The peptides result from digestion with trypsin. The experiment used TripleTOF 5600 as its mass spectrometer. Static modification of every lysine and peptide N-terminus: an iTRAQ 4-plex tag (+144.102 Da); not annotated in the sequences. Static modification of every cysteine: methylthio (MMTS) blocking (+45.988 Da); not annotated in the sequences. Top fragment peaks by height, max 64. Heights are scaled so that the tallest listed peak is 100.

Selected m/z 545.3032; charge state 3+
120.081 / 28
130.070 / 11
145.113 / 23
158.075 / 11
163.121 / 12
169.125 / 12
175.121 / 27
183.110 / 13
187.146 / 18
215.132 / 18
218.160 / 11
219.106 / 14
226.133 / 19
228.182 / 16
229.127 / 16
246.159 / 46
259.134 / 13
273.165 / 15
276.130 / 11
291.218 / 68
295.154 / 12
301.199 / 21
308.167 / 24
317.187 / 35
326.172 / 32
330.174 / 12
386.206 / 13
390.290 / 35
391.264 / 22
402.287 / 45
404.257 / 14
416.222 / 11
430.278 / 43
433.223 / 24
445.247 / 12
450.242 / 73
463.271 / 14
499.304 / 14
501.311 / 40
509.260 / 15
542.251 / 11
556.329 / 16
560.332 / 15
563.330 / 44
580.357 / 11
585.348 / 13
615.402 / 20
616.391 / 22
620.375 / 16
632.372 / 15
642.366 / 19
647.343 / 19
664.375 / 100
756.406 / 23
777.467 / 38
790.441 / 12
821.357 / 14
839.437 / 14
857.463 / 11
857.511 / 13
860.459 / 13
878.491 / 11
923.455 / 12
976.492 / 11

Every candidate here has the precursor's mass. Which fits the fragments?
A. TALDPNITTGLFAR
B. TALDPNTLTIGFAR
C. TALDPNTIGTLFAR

B, namely TALDPNTLTIGFAR.

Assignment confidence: 0.98
Annotation: 120.081 [immonium F], 175.121 [y1], 218.160 [a1], 229.127 [y2-NH3], 246.159 [b1], 326.172 [LDP internal], 402.287 [a3], 430.278 [b3], 433.223 [y4-NH3], 450.242 [y4], 563.330 [y5], 642.366 [b5], 647.343 [y6-NH3], 664.375 [y6], 756.406 [b6], 777.467 [y7], 839.437 [b7-H2O], 857.463 [b7]